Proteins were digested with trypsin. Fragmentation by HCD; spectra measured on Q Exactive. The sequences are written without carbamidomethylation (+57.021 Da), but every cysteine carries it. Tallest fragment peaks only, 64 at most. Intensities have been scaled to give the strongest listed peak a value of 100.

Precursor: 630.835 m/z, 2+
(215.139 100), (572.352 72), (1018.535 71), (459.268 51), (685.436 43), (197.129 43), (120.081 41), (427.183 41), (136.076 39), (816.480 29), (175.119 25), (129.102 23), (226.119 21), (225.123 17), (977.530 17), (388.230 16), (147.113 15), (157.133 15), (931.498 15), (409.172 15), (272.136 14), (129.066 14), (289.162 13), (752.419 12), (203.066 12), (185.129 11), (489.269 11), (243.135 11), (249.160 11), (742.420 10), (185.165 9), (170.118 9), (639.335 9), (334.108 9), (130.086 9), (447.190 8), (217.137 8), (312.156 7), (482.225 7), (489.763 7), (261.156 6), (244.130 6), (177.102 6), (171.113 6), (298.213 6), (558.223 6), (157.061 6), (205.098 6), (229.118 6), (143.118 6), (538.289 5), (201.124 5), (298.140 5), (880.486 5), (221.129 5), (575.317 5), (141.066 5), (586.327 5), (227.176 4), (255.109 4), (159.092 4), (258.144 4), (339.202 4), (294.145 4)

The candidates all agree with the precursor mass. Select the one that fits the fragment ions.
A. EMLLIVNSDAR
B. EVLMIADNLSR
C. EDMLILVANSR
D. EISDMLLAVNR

The answer is EISDMLLAVNR, option D. Count the b and y ions that match: 1 for A, 4 for B, 1 for C and 10 for D.

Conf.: 0.99
Assigned peaks: 157.133 = LA-CO internal, 175.119 = y1, 185.129 = LA internal, 201.124 = IS internal, 203.066 = SD internal, 215.139 = a2, 225.123 = b2-H2O, 227.176 = LL internal, 243.135 = b2, 272.136 = y2-NH3, 289.162 = y2, 298.213 = LLA internal, 312.156 = b3-H2O, 334.108 = SDM internal, 388.230 = y3, 427.183 = b4-H2O, 447.190 = ISDM internal, 459.268 = y4, 558.223 = b5-H2O, 572.352 = y5, 685.436 = y6, 816.480 = y7, 931.498 = y8, 1018.535 = y9
Further peaks fit a co-eluting peptide: LGIPQITYVEK/2 at m/z 630.86, with 147.113 = y1, 171.113 = b2, 538.289 = y4, 639.335 = y5, 752.419 = y6, 977.530 = y8